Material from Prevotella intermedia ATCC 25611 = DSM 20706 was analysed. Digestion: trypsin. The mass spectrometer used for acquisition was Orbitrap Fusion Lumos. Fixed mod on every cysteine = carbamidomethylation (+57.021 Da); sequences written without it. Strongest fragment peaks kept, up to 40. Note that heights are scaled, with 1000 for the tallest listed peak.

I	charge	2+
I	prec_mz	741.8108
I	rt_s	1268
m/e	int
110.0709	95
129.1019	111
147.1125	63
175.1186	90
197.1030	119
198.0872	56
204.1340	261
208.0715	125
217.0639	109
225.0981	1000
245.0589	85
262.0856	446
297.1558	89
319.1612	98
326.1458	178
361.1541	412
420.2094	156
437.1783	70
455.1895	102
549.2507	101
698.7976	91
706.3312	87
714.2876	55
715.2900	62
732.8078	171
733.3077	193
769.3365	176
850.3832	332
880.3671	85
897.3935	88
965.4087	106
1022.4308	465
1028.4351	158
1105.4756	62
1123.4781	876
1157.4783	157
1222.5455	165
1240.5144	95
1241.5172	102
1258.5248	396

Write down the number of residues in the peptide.
Residues: 13.

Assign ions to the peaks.
| m/z | ion |
|---|---|
| 225.0981 | b2 |
| 1258.5248 | y11 |
| 204.1340 | y2 |
| 733.3077 | prec-18^2 iso1 |
| 326.1458 | b3 |
| 769.3365 | y7 |
| 732.8078 | prec-18^2 |
| 1028.4351 | y9 |
| 1157.4783 | y10 |
| 420.2094 | y4 |
| 197.1030 | a2 |
| 129.1019 | y1-18 |
| 455.1895 | b4 |
| 1241.5172 | y11-18 iso1 |
| 549.2507 | y5 |
| 319.1612 | y3 |
| 1240.5144 | y11-18 |
| 110.0709 | Imm-H |
| 897.3935 | y8 |
| 880.3671 | y8-17 |
| 437.1783 | b4-18 |
| 147.1125 | y1 |
| 714.2876 | b6 |

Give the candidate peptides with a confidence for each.
SHTEMQGYETDGK - almost certain

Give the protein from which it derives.
PorT family protein (CTI18_05610, A0A2G8IBC9), residues 144 to 156.

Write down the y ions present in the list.
y1, y2, y3, y4, y5, y7, y8, y9, y10 and y11.

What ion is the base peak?
m/z 225.0981 is b2: the first 2 residues (SH), charge 1+.